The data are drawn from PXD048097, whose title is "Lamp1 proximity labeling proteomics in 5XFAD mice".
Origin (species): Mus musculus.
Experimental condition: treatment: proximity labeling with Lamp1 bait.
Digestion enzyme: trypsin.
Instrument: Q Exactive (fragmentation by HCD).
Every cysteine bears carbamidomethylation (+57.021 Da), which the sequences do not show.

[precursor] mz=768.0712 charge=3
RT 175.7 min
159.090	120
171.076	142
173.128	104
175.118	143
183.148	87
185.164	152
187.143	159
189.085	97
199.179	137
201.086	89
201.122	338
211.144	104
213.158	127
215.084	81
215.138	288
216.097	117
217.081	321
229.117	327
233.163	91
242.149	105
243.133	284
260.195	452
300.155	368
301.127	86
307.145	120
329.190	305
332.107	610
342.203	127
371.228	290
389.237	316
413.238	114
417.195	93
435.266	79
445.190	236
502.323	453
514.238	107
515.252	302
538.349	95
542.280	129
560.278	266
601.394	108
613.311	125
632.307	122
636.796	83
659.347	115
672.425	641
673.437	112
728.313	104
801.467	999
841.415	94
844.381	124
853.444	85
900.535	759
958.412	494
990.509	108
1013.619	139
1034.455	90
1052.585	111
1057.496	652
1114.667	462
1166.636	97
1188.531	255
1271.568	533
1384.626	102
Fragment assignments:
260.195	y_2
389.237	y_3
502.323	y_4
601.394	y_5
672.425	y_6
801.467	y_7
900.535	y_8
1013.619	y_9
1114.667	y_10
217.081	b_2
332.107	b_3
445.190	b_4
844.381	b_7
958.412	b_8
1057.496	b_9
1188.531	b_10
371.228	y_3-H2O
1271.568	b_11-H2O
189.085	a_2
417.195	a_4
185.164	int LV-CO
187.143	int TL-CO
201.086	int EA
201.122	int DL-CO
213.158	int LV
215.138	int TL
229.117	int DL
243.133	int LE
300.155	int VEA
301.127	int YH
342.203	int LVE
413.238	int LVEA
514.238	int VYHN
Ranked matches:
#1 TDDLVYHNVMTLVEAVLELK	near certain
Modifications: none
Monoisotopic mass: 2301.1926 Da
Matched intensity: 73%
Backbone bonds with an ion: 15 of 19
Protein's organism: Mus musculus
Observed mass: 2301.192 Da
Order not fixed by the main ion series: T1-D2, V5-H7, L19-K20